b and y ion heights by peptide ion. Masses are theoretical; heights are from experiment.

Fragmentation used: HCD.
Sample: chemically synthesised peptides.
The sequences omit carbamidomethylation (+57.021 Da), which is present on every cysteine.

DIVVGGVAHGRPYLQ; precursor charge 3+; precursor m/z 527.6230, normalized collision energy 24
147.076	2 (y1)
229.118	22 (b2)
260.160	1 (y2)
328.187	10 (b3)
427.255	2 (b4)
435.733	1 (y7^2+)
471.251	1 (y8^2+)
484.277	1 (b5)
520.277	1 (y4)
520.785	1 (y9^2+)
549.296	2 (y10^2+)
577.807	28 (y11^2+)
627.341	49 (y12^2+)
676.875	100 (y13^2+)
717.896	1 (b14^2+)
733.399	2 (y6)
870.458	1 (y7)
941.495	1 (y8)
1154.607	1 (y11)

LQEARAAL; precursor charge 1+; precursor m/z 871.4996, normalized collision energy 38
203.139	4 (y2)
242.150	67 (b2)
371.193	39 (b3)
442.230	8 (b4)
501.314	63 (y5)
598.331	38 (b5)
630.357	5 (y6)
669.368	9 (b6)
740.405	10 (b7)
758.416	100 (y7)

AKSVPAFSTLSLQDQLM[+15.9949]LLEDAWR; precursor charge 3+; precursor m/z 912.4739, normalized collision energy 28
175.119	25 (y1)
200.139	13 (b2)
361.198	33 (y2)
386.240	38 (b4)
432.235	31 (y3)
547.262	48 (y4)
676.305	89 (y5)
788.430	25 (b8)
789.389	90 (y6)
843.957	14 (b16^2+)
902.473	77 (y7)
1002.562	27 (b10)
1049.508	100 (y8)
1089.594	25 (b11)
1162.593	52 (y9)
1202.678	21 (b12)
1405.678	23 (y11)

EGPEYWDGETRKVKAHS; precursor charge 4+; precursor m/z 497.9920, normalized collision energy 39
106.050	19 (y1)
181.108	6 (y5^3+)
187.071	9 (b2)
243.109	85 (y2)
284.124	19 (b3)
309.523	4 (y8^3+)
314.146	27 (y3)
371.544	12 (y10^3+)
409.886	4 (y11^3+)
413.167	6 (b4)
413.256	2 (y7^2+)
442.241	18 (y4)
463.780	43 (y8^2+)
528.301	10 (y9^2+)
541.309	7 (y5)
556.812	99 (y10^2+)
576.230	7 (b5)
614.326	100 (y11^2+)
669.404	3 (y6)
707.365	33 (y12^2+)
788.897	5 (y13^2+)
926.553	2 (y8)
1227.644	2 (y11)

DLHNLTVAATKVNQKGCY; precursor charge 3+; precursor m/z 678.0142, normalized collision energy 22
182.081	10 (y1)
229.118	9 (b2)
342.112	12 (y2)
366.177	64 (b3)
399.133	9 (y3)
432.732	9 (b8^2+)
480.220	23 (b4)
498.750	13 (y8^2+)
549.274	14 (y9^2+)
582.822	10 (b11^2+)
584.793	8 (y10^2+)
593.304	22 (b5)
620.311	20 (y11^2+)
632.356	27 (b12^2+)
669.845	27 (y12^2+)
689.378	8 (b13^2+)
694.352	7 (b6)
720.369	49 (y13^2+)
769.330	25 (y6)
776.911	42 (y14^2+)
817.455	24 (b15^2+)
833.933	100 (y15^2+)
845.965	17 (b16^2+)
868.398	44 (y7)
902.462	36 (y16^2+)
935.495	12 (b9)
996.493	7 (y8)
1036.542	13 (b10)

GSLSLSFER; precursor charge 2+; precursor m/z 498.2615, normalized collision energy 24
145.061	9 (b2)
175.119	6 (y1)
258.145	9 (b3)
304.162	4 (y2)
345.177	20 (b4)
426.235	20 (y7^2+)
451.230	14 (y3)
458.261	5 (b5)
469.751	5 (y8^2+)
538.262	81 (y4)
651.346	56 (y5)
738.378	100 (y6)
851.462	14 (y7)

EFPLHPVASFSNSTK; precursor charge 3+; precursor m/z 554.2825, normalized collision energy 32
147.113	9 (y1)
248.160	8 (y2)
268.637	1 (y5^2+)
277.118	10 (b2)
335.193	12 (y3)
342.172	6 (y6^2+)
385.688	4 (y7^2+)
421.206	1 (y8^2+)
446.240	1 (b8^2+)
449.235	14 (y4)
519.267	24 (y10^2+)
536.267	65 (y5)
587.796	52 (y11^2+)
624.314	1 (b5)
644.338	4 (y12^2+)
683.336	33 (y6)
692.865	69 (y13^2+)
766.399	4 (y14^2+)
770.368	44 (y7)
841.405	46 (y8)
940.473	9 (y9)
1037.526	100 (y10)
1174.585	2 (y11)

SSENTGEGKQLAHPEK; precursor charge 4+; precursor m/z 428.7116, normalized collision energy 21
147.113	2 (y1)
175.071	43 (b2)
255.637	1 (y4^2+)
291.156	1 (y5^2+)
304.114	1 (b3)
336.526	10 (y9^3+)
373.208	13 (y3)
398.547	8 (y11^3+)
411.727	4 (y7^2+)
432.230	15 (y12^3+)
447.213	3 (b13^3+)
470.244	44 (y13^3+)
504.285	12 (y9^2+)
510.267	7 (y4)
513.258	100 (y14^3+)
519.205	1 (b5)
522.578	2 (b15^3+)
542.269	79 (y15^3+)
566.267	1 (b11^2+)
568.807	3 (y10^2+)
581.304	5 (y5)
597.317	22 (y11^2+)
647.841	24 (y12^2+)
694.388	3 (y6)
704.863	29 (y13^2+)
769.384	1 (y14^2+)

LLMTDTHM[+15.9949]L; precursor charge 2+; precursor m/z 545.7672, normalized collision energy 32
132.102	6 (y1)
227.175	71 (b2)
279.137	11 (y2)
416.196	26 (y3)
432.683	4 (y7^2+)
480.220	4 (b8^2+)
517.244	23 (y4)
632.271	17 (y5)
733.319	58 (y6)
864.359	100 (y7)
977.443	20 (y8)